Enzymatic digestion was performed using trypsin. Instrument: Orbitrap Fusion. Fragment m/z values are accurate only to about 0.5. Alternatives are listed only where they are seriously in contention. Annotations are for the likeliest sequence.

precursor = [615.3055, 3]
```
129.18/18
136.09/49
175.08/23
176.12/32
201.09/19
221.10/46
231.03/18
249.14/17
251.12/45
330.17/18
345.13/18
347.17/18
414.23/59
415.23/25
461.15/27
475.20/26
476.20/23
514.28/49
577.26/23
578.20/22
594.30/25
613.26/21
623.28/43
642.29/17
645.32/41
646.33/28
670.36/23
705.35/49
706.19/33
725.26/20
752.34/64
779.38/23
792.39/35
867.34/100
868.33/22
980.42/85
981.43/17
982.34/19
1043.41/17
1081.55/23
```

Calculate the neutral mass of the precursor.
The m/z less the proton mass (1.00728), all multiplied by 3, is 1842.895 Da.

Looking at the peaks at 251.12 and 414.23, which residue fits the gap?
Observed difference: 163.11. Matching residue: tyrosine (Y). Residue mass: 163.06.

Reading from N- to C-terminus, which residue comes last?
It is lysine (K).

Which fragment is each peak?
y4 at 475.20, y6 +GI at 645.32, y7 +F at 792.39, b2 +LH at 251.12, b3 +Y at 414.23, b4 +Y at 577.26, b5 +Q at 705.35, immonium Y at 136.09

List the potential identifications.
- LHYYQPSYFGINVDK (secure)

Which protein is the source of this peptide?
DUF309 domain-containing protein (Tery_1566, Q115H8), residues 95 to 109.

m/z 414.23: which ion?
m/z 414.23 is due to b3, that is, the first 3 residues (LHY), charge 1+.